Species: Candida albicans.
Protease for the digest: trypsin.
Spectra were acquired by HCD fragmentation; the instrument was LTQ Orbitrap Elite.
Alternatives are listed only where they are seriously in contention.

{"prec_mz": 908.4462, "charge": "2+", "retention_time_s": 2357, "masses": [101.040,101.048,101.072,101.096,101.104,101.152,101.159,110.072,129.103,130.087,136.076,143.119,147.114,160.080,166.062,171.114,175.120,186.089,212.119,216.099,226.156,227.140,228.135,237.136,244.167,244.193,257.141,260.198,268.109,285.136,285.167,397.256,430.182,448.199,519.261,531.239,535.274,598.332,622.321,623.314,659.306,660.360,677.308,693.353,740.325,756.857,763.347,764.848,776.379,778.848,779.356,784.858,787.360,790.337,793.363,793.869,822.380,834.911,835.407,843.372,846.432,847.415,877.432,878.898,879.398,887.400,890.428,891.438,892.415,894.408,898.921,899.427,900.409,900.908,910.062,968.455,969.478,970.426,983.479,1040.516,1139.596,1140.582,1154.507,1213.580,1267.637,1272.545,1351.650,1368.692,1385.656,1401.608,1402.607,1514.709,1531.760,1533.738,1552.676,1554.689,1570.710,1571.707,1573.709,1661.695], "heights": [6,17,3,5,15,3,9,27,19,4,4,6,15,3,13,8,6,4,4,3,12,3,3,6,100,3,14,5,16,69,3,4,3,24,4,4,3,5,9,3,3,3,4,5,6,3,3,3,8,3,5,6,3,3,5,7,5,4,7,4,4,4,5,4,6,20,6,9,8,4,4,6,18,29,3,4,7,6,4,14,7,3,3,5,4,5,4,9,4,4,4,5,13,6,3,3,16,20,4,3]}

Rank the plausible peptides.
FHYTQVANQESNHIK 99%

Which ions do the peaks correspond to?
147.11 y1, 260.20 y2, 397.26 y3, 598.33 y5, 969.48 y8, 1040.52 y9, 1139.60 y10, 1267.64 y11, 1368.69 y12, 1531.76 y13, 834.91 y14 2+, 285.14 b2, 448.20 b3, 677.31 b5, 776.38 b6, 847.42 b7, 778.85 b13 2+, 129.10 y1-H2O, 130.09 y1-NH3, 531.24 b4-H2O, 1402.61 b12-NH3, 257.14 a2, 101.07 Q immonium, 110.07 H immonium, 136.08 Y immonium, 779.36 b13 2+ iso1, 835.41 y14 2+ iso1